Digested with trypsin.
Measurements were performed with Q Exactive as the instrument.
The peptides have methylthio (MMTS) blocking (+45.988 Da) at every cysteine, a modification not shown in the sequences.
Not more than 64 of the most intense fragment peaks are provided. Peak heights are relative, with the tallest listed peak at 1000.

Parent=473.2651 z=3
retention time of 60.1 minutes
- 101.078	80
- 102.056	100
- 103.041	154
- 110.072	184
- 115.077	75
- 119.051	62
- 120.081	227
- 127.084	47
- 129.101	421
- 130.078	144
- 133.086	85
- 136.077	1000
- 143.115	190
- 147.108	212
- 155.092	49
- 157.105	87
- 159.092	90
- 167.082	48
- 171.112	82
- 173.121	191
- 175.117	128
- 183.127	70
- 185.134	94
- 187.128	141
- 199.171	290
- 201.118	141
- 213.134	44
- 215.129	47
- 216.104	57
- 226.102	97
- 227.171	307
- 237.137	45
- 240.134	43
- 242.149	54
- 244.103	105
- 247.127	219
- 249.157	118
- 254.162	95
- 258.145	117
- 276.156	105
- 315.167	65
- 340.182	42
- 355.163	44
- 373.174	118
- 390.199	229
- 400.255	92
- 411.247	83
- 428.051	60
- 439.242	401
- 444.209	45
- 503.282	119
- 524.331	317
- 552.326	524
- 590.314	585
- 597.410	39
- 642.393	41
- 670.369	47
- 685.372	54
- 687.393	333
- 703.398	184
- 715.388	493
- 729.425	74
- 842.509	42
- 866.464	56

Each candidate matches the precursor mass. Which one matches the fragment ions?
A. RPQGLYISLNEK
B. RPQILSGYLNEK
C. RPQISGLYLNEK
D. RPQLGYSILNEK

Which one? A, RPQGLYISLNEK. In terms of matched b and y ions, the counts are 10 for A, 4 for B, 4 for C and 8 for D.

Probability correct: 99%
Fragment matches:
102.056: immonium E
129.101: y1-H2O
136.077: immonium Y
171.112: GL internal
237.137: b2-NH3
254.162: b2
258.145: y2-H2O
276.156: y2
315.167: SLN internal
373.174: y3-NH3
390.199: y3
411.247: a4
439.242: b4
444.209: SLNE internal
503.282: y4
524.331: a5
552.326: b5
590.314: y5
687.393: a6
703.398: y6
715.388: b6
866.464: y7